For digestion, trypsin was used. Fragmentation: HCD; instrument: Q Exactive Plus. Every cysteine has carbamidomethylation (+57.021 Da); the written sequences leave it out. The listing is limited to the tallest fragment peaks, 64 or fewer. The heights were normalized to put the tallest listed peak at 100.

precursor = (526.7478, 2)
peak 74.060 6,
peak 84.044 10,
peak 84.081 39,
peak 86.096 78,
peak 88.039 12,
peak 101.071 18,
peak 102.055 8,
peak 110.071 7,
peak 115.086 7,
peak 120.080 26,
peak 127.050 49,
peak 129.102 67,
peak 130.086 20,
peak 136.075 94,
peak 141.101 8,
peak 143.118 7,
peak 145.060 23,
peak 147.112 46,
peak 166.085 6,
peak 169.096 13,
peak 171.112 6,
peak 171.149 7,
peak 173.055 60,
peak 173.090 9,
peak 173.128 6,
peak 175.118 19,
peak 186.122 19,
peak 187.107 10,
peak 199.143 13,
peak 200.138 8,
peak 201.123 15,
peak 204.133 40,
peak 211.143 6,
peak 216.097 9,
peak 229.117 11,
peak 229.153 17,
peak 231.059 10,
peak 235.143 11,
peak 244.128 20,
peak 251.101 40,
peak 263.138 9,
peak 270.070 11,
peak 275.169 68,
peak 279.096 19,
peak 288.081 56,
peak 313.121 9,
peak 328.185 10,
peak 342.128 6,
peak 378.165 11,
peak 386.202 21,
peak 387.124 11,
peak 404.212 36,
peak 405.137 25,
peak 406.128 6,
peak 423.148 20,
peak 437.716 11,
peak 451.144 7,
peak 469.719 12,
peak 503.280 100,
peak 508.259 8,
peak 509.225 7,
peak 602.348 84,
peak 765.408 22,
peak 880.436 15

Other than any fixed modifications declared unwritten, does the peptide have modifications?
Yes. What should be reported: deamidation on N2.

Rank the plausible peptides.
GN(deam)DYVVEAGK
How sure: 0.98
Next best: none

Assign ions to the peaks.
y1 at 147.112; y2 at 204.133; y3 at 275.169; y4 at 404.212; y5 at 503.280; y6 at 602.348; y7 at 765.408; y8 at 880.436; b2 at 173.055; b3 at 288.081; b4 at 451.144; y1-H2O at 129.102; y1-NH3 at 130.086; y2-H2O at 186.122; y2-NH3 at 187.107; y4-H2O at 386.202; b3-H2O at 270.070; a2 at 145.060; a4 at 423.148; internal VV-CO at 171.149; internal VV at 199.143; internal VE-CO at 201.123; internal VE at 229.117; internal N(deam)D at 231.059; internal YV-CO at 235.143; internal DY-CO at 251.101; internal YV at 263.138; internal DY at 279.096; internal VVE at 328.185; internal DYV at 378.165; imm E-H2O at 84.044; imm K-NH3 at 84.081; imm D at 88.039; imm E at 102.055; imm Y at 136.075

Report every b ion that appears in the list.
b2, b3 and b4.

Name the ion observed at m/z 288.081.
The ion observed at m/z 288.081 is b3. It represents the first 3 residues (GND), charge 1+.

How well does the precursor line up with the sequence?
Since the calculated m/z is 526.7484, the error works out to -1.1 ppm.

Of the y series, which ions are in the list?
y1, y2, y3, y4, y5, y6, y7 and y8.